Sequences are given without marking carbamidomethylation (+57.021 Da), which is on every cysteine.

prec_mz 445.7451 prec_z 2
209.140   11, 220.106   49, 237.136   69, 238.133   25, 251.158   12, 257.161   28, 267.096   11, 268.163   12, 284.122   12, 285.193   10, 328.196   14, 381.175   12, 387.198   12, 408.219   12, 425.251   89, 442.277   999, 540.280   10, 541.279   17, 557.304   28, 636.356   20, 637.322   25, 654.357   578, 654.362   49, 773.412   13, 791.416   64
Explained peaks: 442.28 = y4 | 557.30 = y5 | 654.36 = y6 | 791.42 = y7 | 237.14 = b2 | 257.16 = y2-NH3 | 328.20 = y3-NH3 | 425.25 = y4-NH3 | 540.28 = y5-NH3 | 773.41 = y7-H2O | 209.14 = a2 | 268.16 = PAV internal | 284.12 = DPA internal | 381.18 = PDPA internal
Candidates:
#1 VHPDPAVR [very high]
Mods: none
Elemental formula: C39H63N13O11
Calculated mass: 889.4770 Da
Intensity explained: 89%
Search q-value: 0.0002
Source protein: 3-methylmercaptopropionyl-CoA dehydrogenase (CCNA_00078, A0A0H3C3Q3)
Species: Caulobacter vibrioides
Observed mass: 889.476 Da
Peptide ends: one end was not made by the enzyme
Residues whose order the peaks leave open: P5-R8

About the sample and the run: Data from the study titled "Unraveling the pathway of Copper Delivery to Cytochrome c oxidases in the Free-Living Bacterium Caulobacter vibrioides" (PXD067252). The sample analysed here came from Caulobacter vibrioides NA1000. Sample conditions: strain: NA1000; material: whole cells. Peptides were generated by digestion with trypsin. The measurements were made on timsTOF Pro.